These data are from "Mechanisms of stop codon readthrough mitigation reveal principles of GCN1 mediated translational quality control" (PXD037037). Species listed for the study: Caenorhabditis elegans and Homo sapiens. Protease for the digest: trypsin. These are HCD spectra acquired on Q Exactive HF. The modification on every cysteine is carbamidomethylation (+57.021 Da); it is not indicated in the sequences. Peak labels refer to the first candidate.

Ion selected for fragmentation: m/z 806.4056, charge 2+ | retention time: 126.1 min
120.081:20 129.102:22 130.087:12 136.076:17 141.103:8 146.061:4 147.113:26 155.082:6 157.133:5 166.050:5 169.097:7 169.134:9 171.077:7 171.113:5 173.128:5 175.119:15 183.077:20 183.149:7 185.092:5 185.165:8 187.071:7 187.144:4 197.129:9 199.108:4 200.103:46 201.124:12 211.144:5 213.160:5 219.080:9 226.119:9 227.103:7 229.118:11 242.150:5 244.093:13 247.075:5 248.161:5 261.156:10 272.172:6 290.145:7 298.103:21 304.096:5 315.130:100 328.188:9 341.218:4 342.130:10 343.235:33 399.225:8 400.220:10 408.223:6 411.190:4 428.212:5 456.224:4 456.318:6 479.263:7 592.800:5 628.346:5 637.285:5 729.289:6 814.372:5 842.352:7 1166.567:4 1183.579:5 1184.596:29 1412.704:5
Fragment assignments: 147.113 y1 +K, 343.235 y3 +PV, 456.318 y4 +L, 1184.596 y10, 592.800 y10^2, 1412.704 y12 +DL, 200.103 b2 +AQ, 315.130 b3 +D, 428.212 b4 +L, 129.102 y1-18, 130.087 y1-17, 183.077 b2-17, 298.103 b3-17, 411.190 b4-17, 637.285 b6-17, 400.220 a4, 169.134 int PV-28, 183.149 int LP-28, 197.129 int PV, 199.108 int PE-28, 201.124 int DL-28, 211.144 int LP, 227.103 int PE, 229.118 int DL, 244.093 int QD, 342.130 int PED
Peptide candidates: {"AQDLPEDW[Oxidation]NALPVK": "30%", "AQDLP[Oxidation]EDWNALPVK": "10%"}
Precursor neutral mass: 1610.797 Da